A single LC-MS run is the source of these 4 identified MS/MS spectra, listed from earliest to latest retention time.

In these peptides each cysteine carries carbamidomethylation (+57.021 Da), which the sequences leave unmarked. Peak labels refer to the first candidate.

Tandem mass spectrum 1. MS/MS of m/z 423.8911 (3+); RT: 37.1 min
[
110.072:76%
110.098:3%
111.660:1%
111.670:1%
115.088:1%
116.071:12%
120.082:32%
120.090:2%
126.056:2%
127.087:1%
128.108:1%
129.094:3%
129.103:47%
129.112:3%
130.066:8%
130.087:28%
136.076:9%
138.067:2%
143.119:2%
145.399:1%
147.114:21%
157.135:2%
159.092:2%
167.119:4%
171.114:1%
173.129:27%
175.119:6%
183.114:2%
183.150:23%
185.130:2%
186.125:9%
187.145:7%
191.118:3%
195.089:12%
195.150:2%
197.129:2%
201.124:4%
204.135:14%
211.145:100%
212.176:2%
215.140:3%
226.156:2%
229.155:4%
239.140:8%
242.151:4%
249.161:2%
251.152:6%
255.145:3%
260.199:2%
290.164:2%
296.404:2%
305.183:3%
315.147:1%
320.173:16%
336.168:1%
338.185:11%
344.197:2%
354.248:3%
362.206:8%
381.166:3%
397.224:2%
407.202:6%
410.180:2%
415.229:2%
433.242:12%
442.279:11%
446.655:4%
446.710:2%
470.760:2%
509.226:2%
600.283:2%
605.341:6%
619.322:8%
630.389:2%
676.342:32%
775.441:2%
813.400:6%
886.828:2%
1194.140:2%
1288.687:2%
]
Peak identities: y1 +K 147.11; y2 +G 204.14; y3 +T 305.18; y4 +G 362.21; y5 +A 433.24; y6 +W 619.32; y7 +G 676.34; y8 +H 813.40; y8++ 407.20; y1-H2O 129.10; y1-NH3 130.09; y2-H2O 186.13; y4-H2O 344.20; y5-H2O 415.23; b2-H2O 239.14; a1 116.07; a2 229.16; GWA internal 315.15; SLH-H2O internal 320.17; SLH internal 338.19; HGW internal 381.17; imm(H) 110.07; imm(W) 159.09
Call: (+42.01)-TLSLHGWAGTGK - 99%

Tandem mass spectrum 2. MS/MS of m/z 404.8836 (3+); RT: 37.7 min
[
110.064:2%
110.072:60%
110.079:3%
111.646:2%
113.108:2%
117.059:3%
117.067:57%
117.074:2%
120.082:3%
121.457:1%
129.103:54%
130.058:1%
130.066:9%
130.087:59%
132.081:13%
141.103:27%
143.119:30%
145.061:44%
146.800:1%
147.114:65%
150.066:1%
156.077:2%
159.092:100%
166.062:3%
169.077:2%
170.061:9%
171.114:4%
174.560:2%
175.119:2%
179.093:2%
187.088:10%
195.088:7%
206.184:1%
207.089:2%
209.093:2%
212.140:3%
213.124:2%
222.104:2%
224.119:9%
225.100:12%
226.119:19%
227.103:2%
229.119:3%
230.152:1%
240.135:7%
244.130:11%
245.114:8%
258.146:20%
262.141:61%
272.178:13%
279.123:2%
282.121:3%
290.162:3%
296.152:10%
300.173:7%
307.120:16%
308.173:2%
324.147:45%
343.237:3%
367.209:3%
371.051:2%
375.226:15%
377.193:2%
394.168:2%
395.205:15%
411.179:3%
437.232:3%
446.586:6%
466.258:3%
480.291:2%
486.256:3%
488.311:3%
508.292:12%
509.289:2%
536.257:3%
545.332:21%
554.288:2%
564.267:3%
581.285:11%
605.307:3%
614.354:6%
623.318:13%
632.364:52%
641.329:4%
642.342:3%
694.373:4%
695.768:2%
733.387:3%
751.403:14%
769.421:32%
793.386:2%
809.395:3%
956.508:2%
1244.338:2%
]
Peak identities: y1 +K 147.11; y2 +D 262.14; y3 +I 375.23; y4 +L 488.31; y5 +G 545.33; y6 +S 632.36; y7 +H 769.42; b2 +SG 145.06; b3 +L 258.15; b5 +WH 581.29; y1-H2O 129.10; y1-NH3 130.09; y2-H2O 244.13; y2-NH3 245.11; y6-H2O 614.35; y6-NH3++ 308.17; b3-H2O 240.14; a2 117.07; a3 230.15; GL-CO internal 143.12; GL internal 171.11; HS-H2O internal 207.09; HS internal 225.10; ID internal 229.12; LW-CO internal 272.18; HSG internal 282.12; WH-CO internal 296.15; LW internal 300.17; WH internal 324.15; HSGL internal 395.21; WHS internal 411.18; LWH internal 437.23; imm(H) 110.07; imm(W) 159.09
Call: SGLWHSGLIDK - 99%

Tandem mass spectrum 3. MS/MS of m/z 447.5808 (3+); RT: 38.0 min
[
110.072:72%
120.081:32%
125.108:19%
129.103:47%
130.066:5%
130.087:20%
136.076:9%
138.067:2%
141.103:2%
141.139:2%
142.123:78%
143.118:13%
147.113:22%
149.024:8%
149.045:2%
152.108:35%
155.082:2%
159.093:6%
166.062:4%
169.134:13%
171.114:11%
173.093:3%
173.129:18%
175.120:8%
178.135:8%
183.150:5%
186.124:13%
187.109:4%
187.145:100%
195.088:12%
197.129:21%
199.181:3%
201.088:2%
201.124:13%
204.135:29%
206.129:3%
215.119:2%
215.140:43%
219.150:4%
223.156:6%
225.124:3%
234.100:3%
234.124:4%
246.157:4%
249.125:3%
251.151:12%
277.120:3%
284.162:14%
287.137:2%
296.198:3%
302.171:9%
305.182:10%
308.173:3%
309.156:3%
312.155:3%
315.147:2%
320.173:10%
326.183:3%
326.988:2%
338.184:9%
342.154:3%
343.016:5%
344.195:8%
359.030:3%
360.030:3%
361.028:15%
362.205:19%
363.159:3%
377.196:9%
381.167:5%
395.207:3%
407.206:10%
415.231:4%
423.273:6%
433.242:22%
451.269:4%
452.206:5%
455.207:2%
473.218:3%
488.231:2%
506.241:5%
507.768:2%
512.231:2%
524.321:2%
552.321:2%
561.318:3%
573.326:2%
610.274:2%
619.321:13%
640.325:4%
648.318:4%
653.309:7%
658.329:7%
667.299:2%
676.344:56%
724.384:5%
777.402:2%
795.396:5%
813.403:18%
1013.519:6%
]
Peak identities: y1 +K 147.11; y2 +G 204.14; y3 +T 305.18; y4 +G 362.21; y5 +A 433.24; y6 +W 619.32; y7 +G 676.34; y8 +H 813.40; y8++ 407.21; y10 +SL 1013.52; b2 +LT 215.14; y1-H2O 129.10; y1-NH3 130.09; y2-H2O 186.12; y2-NH3 187.11; y4-H2O 344.20; y4-NH3++ 173.09; y5-H2O 415.23; y7-H2O 658.33; y8-H2O 795.40; b2-H2O 197.13; a2 187.15; LS-CO internal 173.13; HG internal 195.09; LS internal 201.12; LH-CO internal 223.16; LH internal 251.15; TLS-H2O internal 284.16; AGTG internal 287.14; TLS internal 302.17; LHG internal 308.17; GWA internal 315.15; SLH-H2O internal 320.17; SLH internal 338.18; HGW internal 381.17; SLHG internal 395.21; LSLH internal 451.27; HGWA internal 452.21; imm(H) 110.07; imm(W) 159.09
Call: LTLSLHGWAGTGK - 99%

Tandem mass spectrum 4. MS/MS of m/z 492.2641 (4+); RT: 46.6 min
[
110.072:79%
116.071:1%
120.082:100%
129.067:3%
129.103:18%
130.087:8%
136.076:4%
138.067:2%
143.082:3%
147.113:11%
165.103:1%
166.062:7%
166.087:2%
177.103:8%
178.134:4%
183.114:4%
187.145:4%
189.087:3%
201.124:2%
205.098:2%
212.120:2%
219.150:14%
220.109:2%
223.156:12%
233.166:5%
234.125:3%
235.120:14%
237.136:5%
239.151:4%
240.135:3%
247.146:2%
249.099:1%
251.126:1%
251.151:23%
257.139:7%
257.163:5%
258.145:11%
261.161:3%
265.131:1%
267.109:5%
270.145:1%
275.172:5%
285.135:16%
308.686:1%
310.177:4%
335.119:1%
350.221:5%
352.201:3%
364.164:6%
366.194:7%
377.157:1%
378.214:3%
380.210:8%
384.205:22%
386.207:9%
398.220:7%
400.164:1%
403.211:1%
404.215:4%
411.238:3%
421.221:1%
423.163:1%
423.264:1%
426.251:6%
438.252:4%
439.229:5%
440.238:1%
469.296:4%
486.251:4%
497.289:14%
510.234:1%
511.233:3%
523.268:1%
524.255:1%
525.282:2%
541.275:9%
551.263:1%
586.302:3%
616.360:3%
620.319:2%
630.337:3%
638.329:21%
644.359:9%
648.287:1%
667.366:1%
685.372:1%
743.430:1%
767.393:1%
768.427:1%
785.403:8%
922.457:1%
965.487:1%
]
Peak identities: y1 +K 147.11; y2 +Q 275.17; y3 +E 404.22; y4 +H 541.28; y5 +P 638.33; y6 +F 785.40; y7 +H 922.46; b2 +FV 247.15; b3 +H 384.21; b4 +L 497.29; b5 +F 644.36; b6 +V 743.43; y1-H2O 129.10; y1-NH3 130.09; y2-H2O 257.16; y2-NH3 258.15; y3-H2O 386.21; y4-H2O 523.27; y5-H2O 620.32; y6-H2O 767.39; b3-H2O 366.19; a2 219.15; a4 469.30; a5 616.36; ST internal 189.09; HL-CO internal 223.16; LF-CO internal 233.17; PH internal 235.12; VH internal 237.14; HE-H2O internal 249.10; HL internal 251.15; HF-CO internal 257.14; LF internal 261.16; HE internal 267.11; HF internal 285.14; VHL internal 350.22; TLH internal 352.20; PHE internal 364.16; HLF internal 398.22; STLH internal 439.23; FPHE internal 511.23; imm(H) 110.07; imm(F) 120.08
Call: FVHLFVSTLHFPHEQK - 99%

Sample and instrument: Taxon: Homo sapiens. Acquired with HCD fragmentation.